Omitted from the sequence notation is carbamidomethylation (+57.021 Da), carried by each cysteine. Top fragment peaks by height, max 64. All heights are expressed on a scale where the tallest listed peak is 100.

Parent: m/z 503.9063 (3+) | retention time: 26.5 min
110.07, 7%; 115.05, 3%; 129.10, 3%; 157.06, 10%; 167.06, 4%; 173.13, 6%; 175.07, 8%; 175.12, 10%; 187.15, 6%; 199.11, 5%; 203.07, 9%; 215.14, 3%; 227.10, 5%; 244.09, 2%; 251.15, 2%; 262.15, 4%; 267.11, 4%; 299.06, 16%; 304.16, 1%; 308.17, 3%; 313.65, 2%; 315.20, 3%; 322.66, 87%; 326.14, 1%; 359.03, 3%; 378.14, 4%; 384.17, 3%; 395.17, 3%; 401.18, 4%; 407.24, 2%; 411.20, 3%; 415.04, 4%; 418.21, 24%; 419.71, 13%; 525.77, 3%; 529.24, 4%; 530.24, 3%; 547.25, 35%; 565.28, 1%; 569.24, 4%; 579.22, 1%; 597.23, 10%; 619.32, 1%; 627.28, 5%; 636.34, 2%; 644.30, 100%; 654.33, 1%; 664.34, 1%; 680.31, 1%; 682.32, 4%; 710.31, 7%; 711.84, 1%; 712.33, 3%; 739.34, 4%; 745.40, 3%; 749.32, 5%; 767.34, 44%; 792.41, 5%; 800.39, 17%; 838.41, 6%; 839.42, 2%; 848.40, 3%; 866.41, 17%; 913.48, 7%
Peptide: SDQEHLGVPENER
Reliability: 99%
Modifications: none; Calculated monoisotopic mass: 1508.6855 Da; Precursor mass error: +7.6 ppm; Bonds covered: 11 of 12; Protein: Sodium/hydrogen exchanger 6 (SLC9A6, Q92581); Neutral mass: 1508.697 Da
Explained peaks: 110.07 -> Imm-H | 175.07 -> a2 | 175.12 -> y1 | 199.11 -> internal-PE-CO | 203.07 -> b2 | 227.10 -> internal-PE | 244.09 -> internal-DQ | 251.15 -> internal-HL | 267.11 -> internal-EH | 304.16 -> y2 | 308.17 -> internal-HLG | 313.65 -> y5-H2O++ | 322.66 -> y5++ | 384.17 -> b7++ | 395.17 -> internal-QEH | 401.18 -> y3-NH3 | 407.24 -> internal-HLGV | 418.21 -> y3 | 525.77 -> y9++ | 529.24 -> y4-H2O | 547.25 -> y4 | 569.24 -> a5 | 579.22 -> b5-H2O | 597.23 -> b5 | 627.28 -> y5-NH3 | 644.30 -> y5 | 654.33 -> y11++ | 682.32 -> a6 | 710.31 -> b6 | 711.84 -> y12++ | 739.34 -> a7 | 749.32 -> b7-H2O | 767.34 -> b7 | 800.39 -> y7 | 838.41 -> a8 | 848.40 -> b8-H2O | 866.41 -> b8 | 913.48 -> y8

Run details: Species sampled: Homo sapiens. Fragmentation was carried out by HCD.